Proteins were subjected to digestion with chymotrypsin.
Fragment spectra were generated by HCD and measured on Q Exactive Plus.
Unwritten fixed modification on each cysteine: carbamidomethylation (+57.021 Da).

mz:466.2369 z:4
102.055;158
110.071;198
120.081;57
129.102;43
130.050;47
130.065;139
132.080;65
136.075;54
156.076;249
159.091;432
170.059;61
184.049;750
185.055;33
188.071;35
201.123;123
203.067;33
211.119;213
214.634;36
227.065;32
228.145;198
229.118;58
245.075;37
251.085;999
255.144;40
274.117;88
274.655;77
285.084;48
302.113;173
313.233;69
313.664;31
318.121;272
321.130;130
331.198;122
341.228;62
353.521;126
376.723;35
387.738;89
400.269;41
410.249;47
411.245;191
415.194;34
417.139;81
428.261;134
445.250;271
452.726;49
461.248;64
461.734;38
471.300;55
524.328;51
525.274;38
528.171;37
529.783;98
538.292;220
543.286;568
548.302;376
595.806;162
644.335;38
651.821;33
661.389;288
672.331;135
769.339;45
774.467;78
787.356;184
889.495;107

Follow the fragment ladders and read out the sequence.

The precursor sits at m/z 466.2369 with charge 4+, so the neutral mass is 1860.918 Da.

y ions in order from the C-terminus, measured from water plus a proton (19.018):
y1 156.076: +137.058 = H
y2 255.144: +99.068 = V
y3 411.245: +156.101 = R
y4 548.302: +137.057 = H
y5 661.389: +113.087 = L/I
y6 774.467: +113.078 = L/I
y7 889.495: +115.028 = D
Last y -> MH+ (whole peptide): 972.43 = an unassigned stretch

We read the b series from the N-terminus, starting from a proton (1.007):
b2 228.145: +227.138 = perhaps A + R, or L/I + N, or Q + V (order unknown)
b3 341.228: +113.083 = L/I
b4 428.261: +87.033 = S
b5 543.286: +115.025 = D
b6 672.331: +129.045 = E
b7 787.356: +115.025 = D

b 787.356 plus y 889.495 differs from the neutral mass plus two protons by 186.08 = W

Result: {227.138}LSDEDWDLLHRVH, incomplete where a mass is shown. I and L are not distinguished.

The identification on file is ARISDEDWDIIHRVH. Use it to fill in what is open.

227.138 = AR (calculated 227.138)
Calculated mass 1860.923 Da; observed 1860.918 Da.

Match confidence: firm, 99%
Peak assignments:
imm E	102.06
imm H	110.07
y1	156.08
imm W	159.09
int SD-H2O	185.06
int IS	201.12
int SD	203.07
b2-NH3	211.12
b4^2	214.63
int DE-H2O	227.07
b2	228.15
int DI	229.12
int DE	245.08
y2	255.14
int DW-CO	274.12
y4^2	274.66
int DW	302.11
a3	313.23
y5^2	331.20
b3	341.23
y6^2	387.74
a4	400.27
b4-H2O	410.25
y3	411.25
int WDI	415.19
int DWD	417.14
b4	428.26
y7^2	445.25
parent-H2O^4	461.73
b5-H2O	525.27
y8-NH3^2	529.78
y8^2	538.29
b5	543.29
y4	548.30
y9^2	595.81
a6	644.34
y10-NH3^2	651.82
y5	661.39
b6	672.33
b7-H2O	769.34
y6	774.47
b7	787.36
y7	889.50